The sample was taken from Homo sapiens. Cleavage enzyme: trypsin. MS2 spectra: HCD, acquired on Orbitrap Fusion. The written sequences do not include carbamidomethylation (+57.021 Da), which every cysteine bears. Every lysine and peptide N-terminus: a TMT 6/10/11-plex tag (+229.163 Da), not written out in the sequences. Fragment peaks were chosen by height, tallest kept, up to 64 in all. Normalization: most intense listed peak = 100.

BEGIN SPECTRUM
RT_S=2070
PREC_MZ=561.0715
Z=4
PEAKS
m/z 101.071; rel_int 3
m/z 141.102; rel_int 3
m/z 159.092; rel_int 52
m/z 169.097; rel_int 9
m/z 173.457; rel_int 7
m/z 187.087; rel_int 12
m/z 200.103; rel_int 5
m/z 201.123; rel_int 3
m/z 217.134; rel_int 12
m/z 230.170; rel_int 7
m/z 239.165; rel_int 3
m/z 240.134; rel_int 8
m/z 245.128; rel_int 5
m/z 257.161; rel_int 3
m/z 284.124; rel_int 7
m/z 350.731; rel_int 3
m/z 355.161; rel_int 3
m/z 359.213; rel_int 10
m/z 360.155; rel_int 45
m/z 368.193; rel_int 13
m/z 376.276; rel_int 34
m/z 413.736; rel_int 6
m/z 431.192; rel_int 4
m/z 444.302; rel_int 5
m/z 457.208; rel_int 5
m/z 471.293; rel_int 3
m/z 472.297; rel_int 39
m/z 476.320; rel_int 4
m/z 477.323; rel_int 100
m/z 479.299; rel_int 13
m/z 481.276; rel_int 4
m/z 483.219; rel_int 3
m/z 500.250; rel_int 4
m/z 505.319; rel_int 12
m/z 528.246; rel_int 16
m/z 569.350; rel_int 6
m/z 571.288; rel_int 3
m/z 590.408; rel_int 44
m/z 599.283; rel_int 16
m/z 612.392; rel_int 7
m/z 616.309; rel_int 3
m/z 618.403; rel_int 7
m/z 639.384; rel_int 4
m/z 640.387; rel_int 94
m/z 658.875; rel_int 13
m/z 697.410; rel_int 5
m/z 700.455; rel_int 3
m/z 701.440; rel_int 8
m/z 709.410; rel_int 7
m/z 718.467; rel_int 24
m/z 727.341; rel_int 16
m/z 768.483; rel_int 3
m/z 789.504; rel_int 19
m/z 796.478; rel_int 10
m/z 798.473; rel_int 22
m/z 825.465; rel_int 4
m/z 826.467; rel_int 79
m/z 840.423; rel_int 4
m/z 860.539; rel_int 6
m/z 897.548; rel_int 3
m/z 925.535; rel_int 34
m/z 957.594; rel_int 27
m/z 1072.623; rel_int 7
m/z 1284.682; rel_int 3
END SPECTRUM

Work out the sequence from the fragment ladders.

Precursor: m/z 561.0715; charge: 4+; neutral mass: 2240.257 Da.

From the C-terminus, the y series, with water plus one proton (19.018) as its origin:
y1 376.276: +357.258 = K(+229.16)
y2 477.323: +101.047 = T
y3 590.408: +113.085 = L/I
y4 718.467: +128.059 = Q
y5 789.504: +71.037 = A
y6 860.539: +71.035 = A
y7 957.594: +97.055 = P
y8 1072.623: +115.029 = D
MH+ exceeds the last y ion by 1168.64, corresponding to a gap (residues unknown)

Starting from a proton (1.007), the b series reads from the N-terminus:
b1 359.213: +358.206 = E with the terminal +229.16
b2 472.297: +113.084 = L/I
b3 569.350: +97.053 = P
b4 640.387: +71.037 = A
b5 826.467: +186.080 = W
b6 925.535: +99.068 = V
b? 1284.682: +359.147 = a gap (residues unknown)

Across the two ladders, b 925.535 to the complement of y 1072.623: 244.11 = a mass that would fit F + P, or L/I + M

Putting the steps together: ELPAWV{244.11}DPAAQLTK. This is not a full sequence. Each L may be isoleucine.

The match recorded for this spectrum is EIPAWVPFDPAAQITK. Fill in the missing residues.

244.11: PF, 244.121 by calculation
Peptide mass: 2240.261 Da (calculated).

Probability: 99%
Fragment ions:
101.071 → Q immonium
141.102 → PA-CO internal
159.092 → W immonium
169.097 → PA internal
200.103 → AQ internal
217.134 → PF-CO internal
230.170 → tag ion
239.165 → y2^2
240.134 → PAA internal
245.128 → PF internal
284.124 → DPA internal
350.731 → y4-H2O^2
355.161 → DPAA internal
359.213 → b1
360.155 → PFD internal
368.193 → PAAQ internal
376.276 → y1
431.192 → FDPA internal
444.302 → a2
457.208 → PFDP internal
472.297 → b2
477.323 → y2
479.299 → y7^2
481.276 → PAAQI internal
528.246 → PFDPA internal
569.350 → b3
590.408 → y3
599.283 → PFDPAA internal
612.392 → a4
640.387 → b4
658.875 → y10^2
700.455 → y4-H2O
701.440 → y4-NH3
718.467 → y4
789.504 → y5
798.473 → a5
826.467 → b5
860.539 → y6
925.535 → b6
957.594 → y7
1072.623 → y8
1284.682 → b9